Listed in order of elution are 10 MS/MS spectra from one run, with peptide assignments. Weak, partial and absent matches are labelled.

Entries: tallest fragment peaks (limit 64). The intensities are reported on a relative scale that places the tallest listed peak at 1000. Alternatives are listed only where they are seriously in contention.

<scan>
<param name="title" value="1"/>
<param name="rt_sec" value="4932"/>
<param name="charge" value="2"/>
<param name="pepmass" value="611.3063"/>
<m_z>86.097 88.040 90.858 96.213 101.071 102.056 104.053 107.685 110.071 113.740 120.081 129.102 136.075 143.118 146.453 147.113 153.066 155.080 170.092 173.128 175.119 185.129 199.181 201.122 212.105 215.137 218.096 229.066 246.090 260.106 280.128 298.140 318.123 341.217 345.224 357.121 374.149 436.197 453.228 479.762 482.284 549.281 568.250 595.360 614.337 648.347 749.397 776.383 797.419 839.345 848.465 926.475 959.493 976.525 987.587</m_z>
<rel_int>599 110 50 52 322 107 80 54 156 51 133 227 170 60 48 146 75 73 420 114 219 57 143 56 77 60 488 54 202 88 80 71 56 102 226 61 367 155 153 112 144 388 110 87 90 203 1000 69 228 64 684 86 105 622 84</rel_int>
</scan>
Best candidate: NMQVTVLTC[Carbamidomethyl]R - 99%
Fragment matches: 749.397 = y6, 848.465 = y7, 976.525 = y8, 86.097 = imm L/I, 218.096 = a2, 549.281 = y4, 374.149 = b3, 101.071 = imm Q, 175.119 = y1, 648.347 = y5, 246.090 = b2, 436.197 = y3, 173.128 = VT-CO internal, 479.762 = y8-H2O^2+, 959.493 = y8-NH3, 260.106 = MQ internal, 104.053 = imm M, 357.121 = b3-NH3, 215.137 = LT internal, 201.122 = VT internal, 318.123 = y2-NH3, 229.066 = b2-NH3

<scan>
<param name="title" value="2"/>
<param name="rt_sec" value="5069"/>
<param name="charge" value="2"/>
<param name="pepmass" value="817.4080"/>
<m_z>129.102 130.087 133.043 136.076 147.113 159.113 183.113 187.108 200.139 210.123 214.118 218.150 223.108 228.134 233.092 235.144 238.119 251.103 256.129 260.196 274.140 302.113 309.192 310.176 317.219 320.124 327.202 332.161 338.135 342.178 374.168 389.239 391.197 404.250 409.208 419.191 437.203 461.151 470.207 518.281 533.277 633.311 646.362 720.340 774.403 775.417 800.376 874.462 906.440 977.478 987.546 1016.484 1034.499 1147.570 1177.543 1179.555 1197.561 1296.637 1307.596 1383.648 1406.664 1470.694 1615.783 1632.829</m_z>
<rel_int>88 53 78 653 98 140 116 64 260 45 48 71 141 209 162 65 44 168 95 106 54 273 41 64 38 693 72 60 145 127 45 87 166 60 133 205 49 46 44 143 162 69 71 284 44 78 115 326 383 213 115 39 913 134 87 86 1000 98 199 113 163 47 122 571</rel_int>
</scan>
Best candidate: QVVC[Carbamidomethyl]C[Carbamidomethyl]IGGENLSVAK - 99%
Fragment matches: 874.462 = y9, 200.139 = a2, 228.134 = b2, 1307.596 = y12, 1406.664 = y13, 1147.570 = y11, 987.546 = y10, 147.113 = y1, 129.102 = y1-H2O, 133.043 = imm C(cam), 327.202 = b3, 218.150 = y2, 310.176 = b3-NH3, 404.250 = y4, 130.087 = y1-NH3, 210.123 = b2-H2O, 470.207 = b4-NH3, 309.192 = b3-H2O, 317.219 = y3
Probable co-eluting peptide: YSSVYGASVSDEELK, charge 2, m/z 817.38; its peaks: 251.103 = b2, 260.196 = y2, 338.135 = b3, 389.239 = y3, 437.203 = b4, 518.281 = y4, 633.311 = y5, 720.340 = y6, 906.440 = y8, 977.478 = y9, 1034.499 = y10, 1197.561 = y11, 1296.637 = y12, 1470.694 = y14

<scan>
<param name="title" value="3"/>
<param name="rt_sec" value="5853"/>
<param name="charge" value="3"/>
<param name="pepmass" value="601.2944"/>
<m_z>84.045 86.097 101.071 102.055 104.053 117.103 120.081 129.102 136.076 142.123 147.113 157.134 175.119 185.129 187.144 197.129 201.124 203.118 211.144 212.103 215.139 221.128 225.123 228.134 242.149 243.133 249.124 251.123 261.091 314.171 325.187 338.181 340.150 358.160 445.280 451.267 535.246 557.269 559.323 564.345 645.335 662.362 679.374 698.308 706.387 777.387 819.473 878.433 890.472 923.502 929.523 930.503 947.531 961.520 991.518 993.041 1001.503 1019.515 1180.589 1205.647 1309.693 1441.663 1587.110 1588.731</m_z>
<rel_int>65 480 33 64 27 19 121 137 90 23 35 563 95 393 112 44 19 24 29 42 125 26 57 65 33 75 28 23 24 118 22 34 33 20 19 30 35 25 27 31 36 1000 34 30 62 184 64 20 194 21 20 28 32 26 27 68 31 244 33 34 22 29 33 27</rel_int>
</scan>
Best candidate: LTFMEEEDKDLYIR - 90%
Fragment matches: 662.362 = y5-NH3, 86.097 = imm L/I, 215.139 = b2, 120.081 = imm F, 187.144 = a2, 175.119 = y1, 136.076 = imm Y, 84.045 = imm E-H2O, 102.055 = imm E, 197.129 = b2-H2O, 679.374 = y5, 1180.589 = y9, 564.345 = y4, 451.267 = y3, 104.053 = imm M
Probable co-eluting peptide: GVVQLFNAVQK, charge 2, m/z 601.85; its peaks: 147.113 = y1, 445.280 = y4, 559.323 = y5, 706.387 = y6, 819.473 = y7, 947.531 = y8

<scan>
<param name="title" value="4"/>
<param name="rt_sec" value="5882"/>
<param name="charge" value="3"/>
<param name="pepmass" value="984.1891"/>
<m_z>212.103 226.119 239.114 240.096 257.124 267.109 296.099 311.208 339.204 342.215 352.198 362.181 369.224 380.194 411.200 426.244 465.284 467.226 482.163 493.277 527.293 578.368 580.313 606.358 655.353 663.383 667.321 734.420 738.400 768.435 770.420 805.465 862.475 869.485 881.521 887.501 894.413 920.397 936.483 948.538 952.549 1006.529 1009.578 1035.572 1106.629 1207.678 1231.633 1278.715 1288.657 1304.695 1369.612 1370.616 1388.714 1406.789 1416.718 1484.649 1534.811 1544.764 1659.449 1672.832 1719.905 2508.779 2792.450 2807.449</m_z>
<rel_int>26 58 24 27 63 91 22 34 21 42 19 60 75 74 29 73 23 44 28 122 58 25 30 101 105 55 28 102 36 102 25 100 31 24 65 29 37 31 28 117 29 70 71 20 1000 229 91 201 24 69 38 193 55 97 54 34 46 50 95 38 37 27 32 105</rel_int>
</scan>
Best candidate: HELLLGAAGSGPGAGQQQATPGALLQTGPPR - 99%
Fragment matches: 1106.629 = y11, 1207.678 = y12, 1278.715 = y13, 493.277 = b4, 655.353 = y6, 734.420 = b7, 768.435 = y7, 606.358 = b5, 805.465 = b8, 1406.789 = y14, 1231.633 = b14, 267.109 = b2, 369.224 = y3, 380.194 = b3, 426.244 = y4, 1009.578 = y10, 1006.529 = b11, 881.521 = y8, 257.124 = QQ internal, 362.181 = b3-H2O, 527.293 = y5, 226.119 = PGA internal, 1388.714 = b30^2+, 663.383 = b6, 1416.718 = b16, 1544.764 = b17, 1534.811 = y15, 1672.832 = b18, 1719.905 = y17, 862.475 = b9, 952.549 = y9, 411.200 = PGAGQ internal, 212.103 = GPG internal, 578.368 = a5, 1288.657 = b15, 239.114 = a2, 465.284 = a4, 339.204 = PGAL internal, 352.198 = a3

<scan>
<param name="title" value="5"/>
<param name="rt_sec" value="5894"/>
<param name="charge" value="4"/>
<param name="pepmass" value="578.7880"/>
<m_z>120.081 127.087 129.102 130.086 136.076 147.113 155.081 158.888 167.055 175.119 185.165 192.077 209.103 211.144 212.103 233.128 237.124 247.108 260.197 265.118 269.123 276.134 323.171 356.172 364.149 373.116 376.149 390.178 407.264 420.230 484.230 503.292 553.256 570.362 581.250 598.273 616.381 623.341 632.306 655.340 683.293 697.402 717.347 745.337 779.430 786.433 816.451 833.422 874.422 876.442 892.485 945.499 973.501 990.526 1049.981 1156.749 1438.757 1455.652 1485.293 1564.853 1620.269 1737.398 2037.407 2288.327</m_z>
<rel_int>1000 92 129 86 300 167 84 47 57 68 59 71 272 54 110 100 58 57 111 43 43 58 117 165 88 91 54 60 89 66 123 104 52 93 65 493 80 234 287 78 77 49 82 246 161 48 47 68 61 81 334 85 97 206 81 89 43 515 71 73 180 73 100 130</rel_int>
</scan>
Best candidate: KDNTLTLAPYDAC[Carbamidomethyl]WNAFRR - 60%; or something unlisted - 40%
Fragment matches: 120.081 = imm F, 1455.652 = y11, 598.273 = y9^2+, 136.076 = imm Y, 655.340 = b6-H2O, 175.119 = y1, 420.230 = b8-H2O^2+, 376.149 = PYD internal, 786.433 = b7
Probable co-eluting peptide: AHFQNFPNGVTDFIK, charge 3, m/z 578.96; its peaks: 147.113 = y1, 209.103 = b2, 260.197 = y2, 356.172 = b3, 407.264 = y3, 484.230 = b4, 623.341 = y5, 745.337 = b6, 779.430 = y7, 990.526 = y9

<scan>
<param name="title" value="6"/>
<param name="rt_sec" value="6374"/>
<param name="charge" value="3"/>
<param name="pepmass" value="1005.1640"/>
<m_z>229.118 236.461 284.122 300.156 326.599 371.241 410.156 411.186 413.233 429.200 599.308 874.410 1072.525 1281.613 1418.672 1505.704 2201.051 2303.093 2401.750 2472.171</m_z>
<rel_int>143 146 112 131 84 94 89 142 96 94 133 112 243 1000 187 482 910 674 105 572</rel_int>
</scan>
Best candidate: EALDLGITGPEGIEISHPEELEAEATHR - 90%
Fragment matches: 1281.613 = y11, 2201.051 = y20, 2472.171 = y23, 1505.704 = y13, 1072.525 = y19^2+, 1418.672 = y12, 229.118 = LD internal, 411.186 = b4-H2O, 599.308 = b6, 300.156 = ALD internal, 874.410 = y15^2+, 413.233 = y3, 429.200 = b4

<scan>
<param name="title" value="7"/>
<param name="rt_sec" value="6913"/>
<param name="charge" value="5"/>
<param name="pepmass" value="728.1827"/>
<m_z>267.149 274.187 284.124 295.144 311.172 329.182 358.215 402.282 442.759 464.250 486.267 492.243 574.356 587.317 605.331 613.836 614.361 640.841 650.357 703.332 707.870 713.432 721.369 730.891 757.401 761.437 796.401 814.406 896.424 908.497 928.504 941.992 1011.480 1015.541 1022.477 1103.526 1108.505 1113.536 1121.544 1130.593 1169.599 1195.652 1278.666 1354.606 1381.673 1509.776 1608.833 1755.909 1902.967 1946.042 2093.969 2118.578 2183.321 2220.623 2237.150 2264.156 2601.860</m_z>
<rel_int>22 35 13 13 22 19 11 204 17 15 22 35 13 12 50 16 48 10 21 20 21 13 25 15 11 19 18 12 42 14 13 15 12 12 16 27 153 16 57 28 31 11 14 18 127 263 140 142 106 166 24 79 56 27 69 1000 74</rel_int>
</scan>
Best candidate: LSQYLDSSQVKPLFQFFVPDALNDRNPDVRK - 90%
Fragment matches: 1509.776 = y13, 402.282 = y3, 1755.909 = y15, 1608.833 = y14, 1902.967 = y16, 1121.544 = b10, 605.331 = b5, 614.361 = y5, 492.243 = b4, 1103.526 = b10-H2O, 311.172 = b3-H2O, 486.267 = PLFQ internal, 703.332 = b6-NH3, 329.182 = b3, 442.759 = y7^2+, 613.836 = y10^2+, 1022.477 = b9, 464.250 = a4, 284.124 = PDA internal, 587.317 = b5-H2O, 358.215 = PLF internal, 640.841 = y11-NH3^2+

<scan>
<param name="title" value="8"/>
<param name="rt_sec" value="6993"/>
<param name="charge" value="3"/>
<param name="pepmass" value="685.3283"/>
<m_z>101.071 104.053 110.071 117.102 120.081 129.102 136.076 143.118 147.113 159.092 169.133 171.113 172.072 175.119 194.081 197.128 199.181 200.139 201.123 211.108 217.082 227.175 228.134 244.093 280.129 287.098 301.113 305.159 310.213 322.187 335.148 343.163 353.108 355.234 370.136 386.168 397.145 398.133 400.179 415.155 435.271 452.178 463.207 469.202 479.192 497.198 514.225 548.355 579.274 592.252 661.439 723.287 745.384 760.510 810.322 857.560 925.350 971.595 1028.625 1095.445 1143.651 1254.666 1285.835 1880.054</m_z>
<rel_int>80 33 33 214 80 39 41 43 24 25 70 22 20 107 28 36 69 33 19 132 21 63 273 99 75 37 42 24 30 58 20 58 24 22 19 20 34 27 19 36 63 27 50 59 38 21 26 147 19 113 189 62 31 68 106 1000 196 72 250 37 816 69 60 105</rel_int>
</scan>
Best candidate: LLQFQDLTGIDSMEQC[Carbamidomethyl]R - 99%
Fragment matches: 925.350 = y7, 592.252 = y4, 175.119 = y1, 810.322 = y6, 120.081 = imm F, 101.071 = imm Q, 199.181 = a2, 227.175 = b2, 723.287 = y5, 463.207 = y3, 1095.445 = y9, 397.145 = y6-NH3^2+, 104.053 = imm M, 745.384 = b6, 355.234 = b3, 335.148 = y2
Probable co-eluting peptide: VQDGNPVILLFR, charge 2, m/z 685.89; its peaks: 228.134 = b2, 322.187 = y2, 343.163 = b3, 400.179 = b4, 435.271 = y3, 514.225 = b5, 548.355 = y4, 661.439 = y5, 760.510 = y6, 857.560 = y7, 1028.625 = y9, 1143.651 = y10

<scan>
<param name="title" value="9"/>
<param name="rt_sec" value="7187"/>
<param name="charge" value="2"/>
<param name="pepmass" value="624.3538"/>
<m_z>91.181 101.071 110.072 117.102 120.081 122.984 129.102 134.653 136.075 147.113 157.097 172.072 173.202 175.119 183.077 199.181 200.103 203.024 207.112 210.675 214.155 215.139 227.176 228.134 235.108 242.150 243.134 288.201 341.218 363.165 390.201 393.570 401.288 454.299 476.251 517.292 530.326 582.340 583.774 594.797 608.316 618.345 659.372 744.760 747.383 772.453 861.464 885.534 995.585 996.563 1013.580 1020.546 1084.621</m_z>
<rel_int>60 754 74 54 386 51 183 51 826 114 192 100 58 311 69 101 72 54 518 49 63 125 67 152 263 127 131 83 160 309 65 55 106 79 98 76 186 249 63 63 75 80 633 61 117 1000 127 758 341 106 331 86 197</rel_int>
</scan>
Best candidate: YAQLLEELLR - 99%
Fragment matches: 772.453 = y6, 136.075 = imm Y, 885.534 = y7, 101.071 = imm Q, 659.372 = y5, 207.112 = a2, 995.585 = y8-H2O, 1013.580 = y8, 175.119 = y1, 363.165 = b3, 235.108 = b2, 1084.621 = y9, 530.326 = y4, 243.134 = LE internal, 242.150 = QL internal, 215.139 = LE-CO internal, 996.563 = y8-NH3, 401.288 = y3, 199.181 = LL-CO internal, 476.251 = b4, 288.201 = y2, 200.103 = AQ internal, 227.176 = LL internal, 214.155 = QL-CO internal

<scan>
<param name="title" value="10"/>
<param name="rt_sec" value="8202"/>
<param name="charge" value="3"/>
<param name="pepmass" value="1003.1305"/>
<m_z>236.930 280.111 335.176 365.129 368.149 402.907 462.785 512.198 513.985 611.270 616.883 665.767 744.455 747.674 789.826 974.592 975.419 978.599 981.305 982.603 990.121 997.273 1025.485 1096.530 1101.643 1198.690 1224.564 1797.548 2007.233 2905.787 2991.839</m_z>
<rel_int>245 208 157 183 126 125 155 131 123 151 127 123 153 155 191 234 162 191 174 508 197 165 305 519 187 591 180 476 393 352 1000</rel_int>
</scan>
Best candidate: C[Carbamidomethyl]FGFVSFDNPASAQAAIQAMNGFQIGMK - 90%
Fragment matches: 1096.530 = y10, 1025.485 = y9, 280.111 = a2, 365.129 = b3, 335.176 = y3, 611.270 = b5, 512.198 = b4

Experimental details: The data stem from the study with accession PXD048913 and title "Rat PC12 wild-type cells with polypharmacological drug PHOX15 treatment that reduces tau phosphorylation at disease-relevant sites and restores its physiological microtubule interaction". Organism of origin: Rattus norvegicus. Proteins were proteolysed with trypsin. Spectra were acquired on Q Exactive.